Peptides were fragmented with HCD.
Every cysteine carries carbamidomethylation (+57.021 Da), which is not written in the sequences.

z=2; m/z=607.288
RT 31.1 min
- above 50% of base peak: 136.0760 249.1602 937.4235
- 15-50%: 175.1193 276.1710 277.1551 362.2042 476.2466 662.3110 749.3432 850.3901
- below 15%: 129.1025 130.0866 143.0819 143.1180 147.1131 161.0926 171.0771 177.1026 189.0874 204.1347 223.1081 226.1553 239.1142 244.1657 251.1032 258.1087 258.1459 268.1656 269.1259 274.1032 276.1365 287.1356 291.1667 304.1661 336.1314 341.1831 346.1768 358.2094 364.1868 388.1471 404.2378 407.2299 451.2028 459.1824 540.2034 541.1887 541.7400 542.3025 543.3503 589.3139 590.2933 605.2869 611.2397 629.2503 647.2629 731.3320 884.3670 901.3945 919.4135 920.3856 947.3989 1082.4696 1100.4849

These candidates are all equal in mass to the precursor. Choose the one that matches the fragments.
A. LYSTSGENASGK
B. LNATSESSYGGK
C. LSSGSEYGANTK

The answer is A. b and y ions matched in the spectrum: 13 for A, 3 for B and 3 for C.

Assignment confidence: high, 99%
Peak assignments:
* 129.1025 = y1-H2O+
* 130.0866 = y1-NH3+
* 136.0760 = imm. Y
* 147.1131 = y1+
* 161.0926 = int(ST-CO)
* 171.0771 = int(ST-H2O)
* 189.0874 = int(ST)
* 204.1347 = y2+
* 223.1081 = int(YS-CO)
* 249.1602 = a2+
* 251.1032 = int(YS)
* 274.1032 = int(SGE)
* 277.1551 = b2+
* 291.1667 = y3+
* 346.1768 = b3-H2O+
* 362.2042 = y4+
* 364.1868 = b3+
* 388.1471 = int(SGEN)
* 476.2466 = y5+
* 541.7400 = y11-H2O++
* 605.2869 = y6+
* 662.3110 = y7+
* 731.3320 = y8-H2O+
* 749.3432 = y8+
* 850.3901 = y9+
* 919.4135 = y10-H2O+
* 937.4235 = y10+
* 1082.4696 = y11-H2O+
* 1100.4849 = y11+